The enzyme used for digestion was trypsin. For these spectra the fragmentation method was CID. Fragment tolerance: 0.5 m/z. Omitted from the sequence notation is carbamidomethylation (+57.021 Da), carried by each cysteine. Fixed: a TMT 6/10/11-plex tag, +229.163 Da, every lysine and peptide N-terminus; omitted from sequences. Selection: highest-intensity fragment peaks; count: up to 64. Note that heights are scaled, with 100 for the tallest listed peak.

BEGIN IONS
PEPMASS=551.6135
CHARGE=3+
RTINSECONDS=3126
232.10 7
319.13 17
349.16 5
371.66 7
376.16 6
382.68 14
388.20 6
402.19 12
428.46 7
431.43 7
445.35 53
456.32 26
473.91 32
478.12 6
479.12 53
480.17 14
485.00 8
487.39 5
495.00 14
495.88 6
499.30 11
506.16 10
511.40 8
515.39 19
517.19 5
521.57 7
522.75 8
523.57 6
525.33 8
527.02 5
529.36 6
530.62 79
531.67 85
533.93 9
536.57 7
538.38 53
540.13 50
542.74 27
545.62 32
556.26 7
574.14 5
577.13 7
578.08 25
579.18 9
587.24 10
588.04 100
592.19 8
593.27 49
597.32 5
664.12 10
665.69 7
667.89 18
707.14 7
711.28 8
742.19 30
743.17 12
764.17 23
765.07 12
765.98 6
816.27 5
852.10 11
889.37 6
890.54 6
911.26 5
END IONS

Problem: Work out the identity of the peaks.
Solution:
ion	m/z
y2	232.10
y3	319.13
y4	479.12
y5	578.08
y6	707.14
y7	764.17
y7^2+	382.68
y8	911.26
y8^2+	456.32
b3	485.00
b4	556.26
b6	742.19
b7	889.37
b7^2+	445.35
b8^2+	473.91
b9^2+	538.38
b10^2+	588.04
b11^2+	667.89
b12^2+	711.28
p-H2O^3+	545.62
y4 isotope	480.17
y5 isotope	579.18
b6 isotope	743.17
y7 isotope	765.07

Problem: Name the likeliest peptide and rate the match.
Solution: VVGAGEFGEVCSGR
Match confidence: firm, 99%

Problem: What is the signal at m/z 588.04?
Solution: It is b10^2+ at m/z 588.04: the first 10 residues (VVGAGEFGEV), charge 2+.

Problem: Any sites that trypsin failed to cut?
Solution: No missed cleavages.

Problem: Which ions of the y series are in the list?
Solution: y2, y3, y4, y5, y6, y7 and y8.